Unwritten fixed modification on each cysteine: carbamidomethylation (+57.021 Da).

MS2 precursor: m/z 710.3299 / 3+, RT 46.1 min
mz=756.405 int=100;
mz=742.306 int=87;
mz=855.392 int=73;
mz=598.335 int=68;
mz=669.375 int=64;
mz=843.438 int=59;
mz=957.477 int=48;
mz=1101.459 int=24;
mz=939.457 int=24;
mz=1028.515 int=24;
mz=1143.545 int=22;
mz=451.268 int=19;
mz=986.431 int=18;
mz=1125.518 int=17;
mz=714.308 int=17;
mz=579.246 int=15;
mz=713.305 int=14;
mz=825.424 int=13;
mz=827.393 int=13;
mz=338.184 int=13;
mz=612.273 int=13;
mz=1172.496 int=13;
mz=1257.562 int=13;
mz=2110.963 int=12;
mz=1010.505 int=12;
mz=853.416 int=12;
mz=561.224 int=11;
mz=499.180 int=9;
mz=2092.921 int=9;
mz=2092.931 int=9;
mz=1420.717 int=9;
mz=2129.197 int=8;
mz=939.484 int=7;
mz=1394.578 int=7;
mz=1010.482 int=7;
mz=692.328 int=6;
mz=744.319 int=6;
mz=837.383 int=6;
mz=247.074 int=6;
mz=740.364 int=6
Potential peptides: {"DKGYDYIMDANSSAFIYR": "99%"}
Mods: none; Theoretical neutral mass: 2127.9572 Da; Precursor error: +5.0 ppm; Share of listed intensity explained: 81%; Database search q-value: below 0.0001; Protein's organism: Chryseobacterium nematophagum; Neutral mass: 2127.968 Da; Order not fixed by the main ion series: D1-D5, Y17-R18
Explained peaks:
ion	m/z
y2	338.184
y3	451.268
y4	598.335
y5	669.375
y6	756.405
y7	843.438
y8	957.477
y9	1028.515
y10	1143.545
b5	579.246
b6	742.306
b7	855.392
b8	986.431
b9	1101.459
b10	1172.496
y7-18	825.424
y9-18	1010.505
y11-17	1257.562
b7-18	837.383
a6	714.308
a7	827.393
int(MD)	247.074
int(GYDY)	499.180

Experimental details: In terms of species, the sample is from Chryseobacterium nematophagum. The protease here was trypsin. What were the spectra measured on? timsTOF HT.